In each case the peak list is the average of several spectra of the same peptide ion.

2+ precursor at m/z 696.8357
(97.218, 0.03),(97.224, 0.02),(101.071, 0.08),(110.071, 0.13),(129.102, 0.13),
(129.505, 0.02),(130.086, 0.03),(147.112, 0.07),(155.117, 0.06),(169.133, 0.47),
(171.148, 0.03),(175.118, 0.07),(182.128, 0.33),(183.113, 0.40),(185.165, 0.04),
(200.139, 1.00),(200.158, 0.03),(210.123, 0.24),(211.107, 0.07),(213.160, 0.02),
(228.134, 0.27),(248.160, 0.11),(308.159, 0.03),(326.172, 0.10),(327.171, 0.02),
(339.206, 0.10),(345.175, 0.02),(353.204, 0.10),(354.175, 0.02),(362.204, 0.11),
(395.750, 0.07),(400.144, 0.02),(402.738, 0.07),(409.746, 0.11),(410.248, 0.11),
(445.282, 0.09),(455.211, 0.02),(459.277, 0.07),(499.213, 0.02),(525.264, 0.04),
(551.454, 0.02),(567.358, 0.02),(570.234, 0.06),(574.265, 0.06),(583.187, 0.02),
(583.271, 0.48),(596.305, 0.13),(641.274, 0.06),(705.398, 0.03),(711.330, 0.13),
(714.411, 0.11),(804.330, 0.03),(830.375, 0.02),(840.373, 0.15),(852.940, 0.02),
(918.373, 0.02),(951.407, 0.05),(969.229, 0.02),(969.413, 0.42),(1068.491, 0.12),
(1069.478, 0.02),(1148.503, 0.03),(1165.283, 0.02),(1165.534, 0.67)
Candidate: QVPVEEDAYNTK
How sure: 0.99
Elemental formula: C60H93N15O23; Monoisotopic mass: 1391.6569 Da; Protein match: Putative ABC transporter periplasmic-binding protein YcjN (ycjN, P76042); Species: Escherichia coli
Peak identities: a1 at 101.071, y1-H2O at 129.102, y1-NH3 at 130.086, y1 at 147.112, a2 at 200.139, b2-H2O at 210.123, b2-NH3 at 211.107, b2 at 228.134, y2 at 248.160, b3-NH3 at 308.159, int PVE at 326.172, int PVE isotope at 327.171, y3-NH3 at 345.175, y3 at 362.204, int PVEE at 455.211, y4 at 525.264, int PVEED at 570.234, y10-H2O 2+ at 574.265, y10 2+ at 583.271, y5 at 596.305, int PVEEDA at 641.274, y6 at 711.330, y7 at 840.373, y8-H2O at 951.407, y8 at 969.413, y9 at 1068.491, y9 isotope at 1069.478, y10-NH3 at 1148.503, y10 at 1165.534

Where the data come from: Source organism: Escherichia coli. Fragment ions were generated by HCD.